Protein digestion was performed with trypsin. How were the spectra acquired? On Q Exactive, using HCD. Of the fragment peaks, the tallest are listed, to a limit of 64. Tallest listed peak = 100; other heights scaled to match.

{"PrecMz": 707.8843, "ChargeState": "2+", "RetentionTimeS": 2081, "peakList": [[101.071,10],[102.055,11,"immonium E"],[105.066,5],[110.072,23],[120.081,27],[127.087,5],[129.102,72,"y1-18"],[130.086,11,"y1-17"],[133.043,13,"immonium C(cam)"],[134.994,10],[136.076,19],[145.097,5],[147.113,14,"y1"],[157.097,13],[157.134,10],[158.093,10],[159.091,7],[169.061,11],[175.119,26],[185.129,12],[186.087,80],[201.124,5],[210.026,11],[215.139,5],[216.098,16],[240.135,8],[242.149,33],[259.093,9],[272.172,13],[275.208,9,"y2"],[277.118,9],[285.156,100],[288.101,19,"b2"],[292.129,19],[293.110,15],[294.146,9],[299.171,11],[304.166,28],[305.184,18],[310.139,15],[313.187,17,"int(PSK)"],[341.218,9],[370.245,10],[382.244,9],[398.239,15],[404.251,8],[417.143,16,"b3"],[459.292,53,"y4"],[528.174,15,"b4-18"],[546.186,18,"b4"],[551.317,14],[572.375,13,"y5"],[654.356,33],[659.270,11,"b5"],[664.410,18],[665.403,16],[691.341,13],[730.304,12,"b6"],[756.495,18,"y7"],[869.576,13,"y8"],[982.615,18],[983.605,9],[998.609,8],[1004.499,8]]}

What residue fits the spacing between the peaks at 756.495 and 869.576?
The separation is 113.081, consistent with leucine or isoleucine (L/I) at residue mass 113.084.

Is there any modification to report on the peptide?
Yes, as follows: formylation on the N-terminus and carbamidomethylation on C2.

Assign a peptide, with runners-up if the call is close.
- (fo)-VC(cam)EEIAIIPSKK (90%)

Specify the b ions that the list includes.
b2, b3, b4, b5 and b6.

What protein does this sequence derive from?
Small ribosomal subunit protein eS17 (Rps17, P63276), residues 34 to 45.